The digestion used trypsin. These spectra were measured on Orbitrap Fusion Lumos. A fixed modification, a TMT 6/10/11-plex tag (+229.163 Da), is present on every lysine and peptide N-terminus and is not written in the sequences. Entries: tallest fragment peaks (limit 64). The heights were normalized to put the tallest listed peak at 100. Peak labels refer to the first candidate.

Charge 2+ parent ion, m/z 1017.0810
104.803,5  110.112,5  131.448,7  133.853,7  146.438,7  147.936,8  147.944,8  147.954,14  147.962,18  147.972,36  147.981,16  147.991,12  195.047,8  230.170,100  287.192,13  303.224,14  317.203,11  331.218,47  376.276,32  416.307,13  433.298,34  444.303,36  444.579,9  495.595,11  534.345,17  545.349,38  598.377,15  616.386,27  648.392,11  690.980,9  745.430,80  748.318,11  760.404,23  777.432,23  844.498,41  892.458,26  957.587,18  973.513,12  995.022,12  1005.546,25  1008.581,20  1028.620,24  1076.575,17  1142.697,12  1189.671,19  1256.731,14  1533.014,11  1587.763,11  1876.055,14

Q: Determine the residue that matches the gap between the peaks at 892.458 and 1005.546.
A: The gap comes to 113.088. The residue that fits is leucine or isoleucine (L/I), residue mass 113.084.

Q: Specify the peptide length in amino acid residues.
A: A total of 15 residues.

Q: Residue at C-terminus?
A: Residue: lysine (K).

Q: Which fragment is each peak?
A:
- 376.276: y_1 +K
- 433.298: y_2 +G
- 534.345: y_3 +T
- 648.392: y_4 +N
- 777.432: y_5 +E
- 892.458: y_6 +D
- 1005.546: y_7 +I
- 1076.575: y_8 +A
- 1189.671: y_9 +L
- 331.218: b_1 +T
- 444.303: b_2 +I
- 545.349: b_3 +T
- 616.386: b_4 +A
- 745.430: b_5 +E
- 844.498: b_6 +V
- 957.587: b_7 +L
- 1028.620: b_8 +A
- 1256.731: b_10 +ID
- 760.404: y_5-NH3
- 598.377: b_4-H2O
- 303.224: a_1
- 416.307: a_2
- 230.170: intact tag

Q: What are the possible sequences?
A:
- TITAEVLAIDENTGK (0.99)

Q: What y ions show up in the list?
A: y1, y2, y3, y4, y5, y6, y7, y8 and y9.